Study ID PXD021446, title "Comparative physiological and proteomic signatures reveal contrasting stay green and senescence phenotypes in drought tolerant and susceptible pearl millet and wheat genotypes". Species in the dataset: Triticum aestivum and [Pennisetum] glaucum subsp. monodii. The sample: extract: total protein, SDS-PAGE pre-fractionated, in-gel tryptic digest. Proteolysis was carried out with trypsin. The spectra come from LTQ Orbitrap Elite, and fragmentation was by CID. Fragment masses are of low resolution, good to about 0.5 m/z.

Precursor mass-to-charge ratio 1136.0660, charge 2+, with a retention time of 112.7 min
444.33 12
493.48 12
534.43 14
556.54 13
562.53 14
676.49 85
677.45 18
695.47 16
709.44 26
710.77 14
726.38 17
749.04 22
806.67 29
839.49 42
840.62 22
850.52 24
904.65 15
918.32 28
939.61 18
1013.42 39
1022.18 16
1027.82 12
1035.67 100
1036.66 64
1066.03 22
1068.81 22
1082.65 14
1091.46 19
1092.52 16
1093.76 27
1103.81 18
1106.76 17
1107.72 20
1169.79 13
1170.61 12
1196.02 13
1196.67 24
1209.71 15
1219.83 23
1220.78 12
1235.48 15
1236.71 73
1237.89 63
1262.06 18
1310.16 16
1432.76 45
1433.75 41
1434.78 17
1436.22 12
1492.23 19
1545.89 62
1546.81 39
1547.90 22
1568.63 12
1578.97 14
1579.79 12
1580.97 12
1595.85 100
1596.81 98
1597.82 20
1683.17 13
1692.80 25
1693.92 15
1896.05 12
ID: not identified
Observed mass: 2270.117 Da